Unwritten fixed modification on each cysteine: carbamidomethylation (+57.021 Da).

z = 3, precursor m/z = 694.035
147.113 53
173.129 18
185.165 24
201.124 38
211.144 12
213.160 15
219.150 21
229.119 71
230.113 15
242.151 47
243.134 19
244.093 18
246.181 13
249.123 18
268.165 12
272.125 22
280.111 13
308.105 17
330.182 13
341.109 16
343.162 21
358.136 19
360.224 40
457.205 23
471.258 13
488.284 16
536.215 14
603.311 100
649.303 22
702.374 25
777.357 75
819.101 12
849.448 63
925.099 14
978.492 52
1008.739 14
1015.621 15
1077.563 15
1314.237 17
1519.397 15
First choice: LQCFVEILVEFVDQNVK - very strong
Chemical formula: C95H150N22O28S; Calculated monoisotopic mass: 2079.0711 Da; Backbone bonds with an ion: 11 of 16; Protein match: ATP synthase subunit a (atpB, A0A191W7G9); Taxon: Vibrio anguillarum
Annotation: 147.113 is y1, 246.181 is y2, 360.224 is y3, 488.284 is y4, 603.311 is y5, 702.374 is y6, 849.448 is y7, 978.492 is y8, 1077.563 is y9, 242.151 is b2, 777.357 is b6, 471.258 is y4-NH3, 185.165 is internal LV-CO, 201.124 is internal VE-CO, 213.160 is internal LV, 229.119 is internal VE, 243.134 is internal EI, 244.093 is internal DQ, 280.111 is internal CF-CO, 308.105 is internal CF, 343.162 is internal VDQ, 358.136 is internal DQN, 457.205 is internal VDQN, 536.215 is internal CFVE

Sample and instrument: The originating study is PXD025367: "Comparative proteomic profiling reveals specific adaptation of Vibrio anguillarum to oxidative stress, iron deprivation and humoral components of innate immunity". Organism(s): Vibrio anguillarum. Enzyme: trypsin. Setup: Q Exactive, HCD.